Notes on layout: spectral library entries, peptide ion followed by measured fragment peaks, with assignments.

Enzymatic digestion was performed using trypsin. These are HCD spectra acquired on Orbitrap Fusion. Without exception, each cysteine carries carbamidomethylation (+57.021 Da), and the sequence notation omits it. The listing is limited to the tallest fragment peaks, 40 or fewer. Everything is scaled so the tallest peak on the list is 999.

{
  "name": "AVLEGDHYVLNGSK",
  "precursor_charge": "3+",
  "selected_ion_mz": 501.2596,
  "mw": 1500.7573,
  "peakList": [[120.081,166],[129.102,285,"y1-H2O+"],[130.086,106,"y1-NH3+"],[131.081,106],[136.076,164,"immonium Y"],[143.118,999,"a2+"],[147.113,238,"y1+"],[169.133,105],[171.113,350,"b2+"],[173.092,77],[173.128,141],[173.391,68],[175.119,129],[185.165,92],[187.144,130],[197.128,99],[199.181,65],[201.123,99],[215.139,252,"int LE-CO"],[226.119,63],[243.133,124,"int LE"],[274.187,100],[291.167,135,"y3+"],[405.210,98,"y4+"],[414.744,249],[421.249,297],[421.750,314],[459.244,137,"y8++"],[518.293,119,"y5+"],[545.270,288,"y10++"],[552.240,64],[600.786,301,"y11-H2O++"],[609.791,286,"y11++"],[617.365,151,"y6+"],[632.360,145],[657.326,91,"y12-H2O++"],[666.333,647,"y12++"],[715.305,106],[780.424,170,"y7+"],[841.494,91]]
}
Confidence in the match: 0.99